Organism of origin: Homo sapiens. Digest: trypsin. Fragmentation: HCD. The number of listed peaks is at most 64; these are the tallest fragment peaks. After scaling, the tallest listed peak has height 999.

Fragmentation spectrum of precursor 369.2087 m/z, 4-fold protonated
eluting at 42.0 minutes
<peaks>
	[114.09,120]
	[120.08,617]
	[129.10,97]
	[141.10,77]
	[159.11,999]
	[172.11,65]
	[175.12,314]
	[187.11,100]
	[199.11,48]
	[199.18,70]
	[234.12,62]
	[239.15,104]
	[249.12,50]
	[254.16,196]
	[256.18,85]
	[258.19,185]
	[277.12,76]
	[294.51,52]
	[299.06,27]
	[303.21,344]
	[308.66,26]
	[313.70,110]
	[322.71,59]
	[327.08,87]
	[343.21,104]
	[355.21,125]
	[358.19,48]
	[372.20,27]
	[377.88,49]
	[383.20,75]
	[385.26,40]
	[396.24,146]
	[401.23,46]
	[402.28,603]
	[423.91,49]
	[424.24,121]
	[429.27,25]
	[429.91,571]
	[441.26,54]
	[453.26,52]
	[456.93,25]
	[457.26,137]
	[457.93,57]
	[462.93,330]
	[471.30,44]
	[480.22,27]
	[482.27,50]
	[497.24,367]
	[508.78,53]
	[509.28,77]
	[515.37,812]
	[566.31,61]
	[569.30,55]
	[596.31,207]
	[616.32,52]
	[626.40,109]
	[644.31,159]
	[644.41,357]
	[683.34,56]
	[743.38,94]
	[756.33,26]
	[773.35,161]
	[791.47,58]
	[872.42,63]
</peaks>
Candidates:
* SVRPQ(deam)NFELVKR (95%)
Elemental formula: C65H108N20O19 | Calculated monoisotopic mass: 1472.8100 Da | Share of listed intensity explained: 75% | Bonds covered: 10 of 11 | Source protein: Matrilin-4 (MATN4, O95460) | Protein positions: 396-407 | Observed mass: 1472.806 Da
Peak identities:
m/z 175.12: y1
m/z 303.21: y2
m/z 402.28: y3
m/z 515.37: y4
m/z 258.19: y4 2+
m/z 644.41: y5
m/z 322.71: y5 2+
m/z 791.47: y6
m/z 396.24: y6 2+
m/z 453.26: y7 2+
m/z 566.31: y9 2+
m/z 377.88: y9 3+
m/z 429.91: y10 3+
m/z 462.93: y11 3+
m/z 187.11: b2
m/z 343.21: b3
m/z 172.11: b3 2+
m/z 569.30: b5
m/z 683.34: b6
m/z 385.26: y3-NH3
m/z 626.40: y5-H2O
m/z 313.70: y5-H2O 2+
m/z 508.78: y8-H2O 2+
m/z 159.11: a2
m/z 249.12: internal-FE-CO
m/z 254.16: internal-RP
m/z 256.18: internal-VR
m/z 277.12: internal-FE
m/z 383.20: internal-RPQ(deam)
m/z 482.27: internal-VRPQ(deam)
m/z 497.24: internal-RPQ(deam)N
m/z 120.08: immonium F